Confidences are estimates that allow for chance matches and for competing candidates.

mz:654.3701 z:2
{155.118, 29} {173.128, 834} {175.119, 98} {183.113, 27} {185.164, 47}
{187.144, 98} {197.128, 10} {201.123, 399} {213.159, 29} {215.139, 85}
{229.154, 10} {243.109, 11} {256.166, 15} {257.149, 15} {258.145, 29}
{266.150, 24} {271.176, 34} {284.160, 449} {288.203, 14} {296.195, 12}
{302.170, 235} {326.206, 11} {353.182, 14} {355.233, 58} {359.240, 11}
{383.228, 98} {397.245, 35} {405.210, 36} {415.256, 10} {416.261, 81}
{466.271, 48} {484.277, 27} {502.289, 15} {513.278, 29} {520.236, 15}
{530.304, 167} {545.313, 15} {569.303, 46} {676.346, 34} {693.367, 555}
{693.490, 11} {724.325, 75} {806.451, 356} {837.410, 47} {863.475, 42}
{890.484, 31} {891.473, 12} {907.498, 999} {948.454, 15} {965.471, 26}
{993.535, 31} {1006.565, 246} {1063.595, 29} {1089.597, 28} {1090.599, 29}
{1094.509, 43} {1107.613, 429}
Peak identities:
- 175.12: y1
- 288.20: y2
- 359.24: y3
- 416.26: y4
- 530.30: y5
- 693.37: y6
- 806.45: y7
- 907.50: y8
- 1006.57: y9
- 1107.61: y10
- 201.12: b2
- 302.17: b3
- 502.29: b5
- 271.18: y2-NH3
- 513.28: y5-NH3
- 676.35: y6-NH3
- 1089.60: y10-H2O
- 183.11: b2-H2O
- 284.16: b3-H2O
- 383.23: b4-H2O
- 484.28: b5-H2O
- 173.13: a2
- 187.14: internal IT-CO
- 197.13: internal IT-H2O
- 215.14: internal IT
- 243.11: internal NGA
- 415.26: internal ITVT
- 1090.60: y10-H2O isotope
Proposed peptides:
1. SITVTLYNGAIR | confident
Chemical formula: C58H98N16O18
Monoisotopic mass: 1306.7245 Da
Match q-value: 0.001
Protein: Methyl-viologen-reducing hydrogenase subunit G (MMINT_04830, R9T554)
Position in protein: 58-69
Order not shown by the fragments: S1-I2

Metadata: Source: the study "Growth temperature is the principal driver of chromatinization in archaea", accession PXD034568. Proteolytic enzyme: trypsin. Instrument: Q Exactive (fragmentation by HCD).